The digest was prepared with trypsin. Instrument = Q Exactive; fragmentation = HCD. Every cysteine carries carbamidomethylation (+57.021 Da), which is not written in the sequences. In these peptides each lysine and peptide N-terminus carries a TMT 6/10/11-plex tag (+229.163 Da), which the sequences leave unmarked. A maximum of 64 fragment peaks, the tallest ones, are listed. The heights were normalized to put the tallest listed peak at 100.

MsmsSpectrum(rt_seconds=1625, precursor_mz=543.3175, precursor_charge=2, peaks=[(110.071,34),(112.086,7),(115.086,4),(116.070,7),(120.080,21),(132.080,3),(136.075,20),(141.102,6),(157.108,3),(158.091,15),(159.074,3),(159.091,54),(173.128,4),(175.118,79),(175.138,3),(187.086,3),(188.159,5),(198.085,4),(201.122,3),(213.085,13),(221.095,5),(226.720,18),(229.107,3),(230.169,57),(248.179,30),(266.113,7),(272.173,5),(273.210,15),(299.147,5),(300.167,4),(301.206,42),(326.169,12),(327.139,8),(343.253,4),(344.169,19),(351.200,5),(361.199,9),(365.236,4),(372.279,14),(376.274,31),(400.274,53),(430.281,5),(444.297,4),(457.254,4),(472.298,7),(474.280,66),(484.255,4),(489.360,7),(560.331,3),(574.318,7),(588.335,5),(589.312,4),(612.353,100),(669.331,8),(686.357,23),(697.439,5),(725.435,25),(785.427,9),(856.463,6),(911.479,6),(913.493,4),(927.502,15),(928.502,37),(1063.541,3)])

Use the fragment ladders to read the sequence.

With a charge of 2+, the precursor at m/z 543.3175 amounts to 1084.620 Da as a neutral molecule.

The y-ion series, read from the C-terminus, with a start of 19.018 (water plus a proton):
y1 175.118: +156.100 = R
y2 361.199: +186.081 = W
y3 474.280: +113.081 = L/I
y4 589.312: +115.032 = D
y5 686.357: +97.045 = P
y6 785.427: +99.070 = V
From the final y ion to the whole peptide (MH+): 300.20 = A with the terminal +229.16

b ions, from the N-terminus, starting at a proton (1.007):
b1 301.206: +300.199 = A with the terminal +229.16
b2 400.274: +99.068 = V
b4 612.353: +212.079 = a gap consistent with D + P
b5 725.435: +113.082 = L/I
The gap from the last b ion to the whole peptide (MH+, less water) is 342.18, which corresponds to a gap consistent with R + W

The peptide AVPDIWR is the match, with a theoretical mass of 1084.623 Da. The masses do not tell L from I, so that choice is not read from the ladders.

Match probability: 0.99
Assigned peaks: 112.086 -> immonium R-NH3, 157.108 -> y1-H2O, 158.091 -> y1-NH3, 159.091 -> immonium W, 175.118 -> y1, 213.085 -> int PD, 230.169 -> whole tag, 272.173 -> int IW-CO, 273.210 -> a1, 300.167 -> int IW, 301.206 -> b1, 326.169 -> int PDI, 344.169 -> y2-NH3, 361.199 -> y2, 372.279 -> a2, 400.274 -> b2, 457.254 -> y3-NH3, 474.280 -> y3, 589.312 -> y4, 612.353 -> b4, 669.331 -> y5-NH3, 686.357 -> y5, 697.439 -> a5, 725.435 -> b5, 785.427 -> y6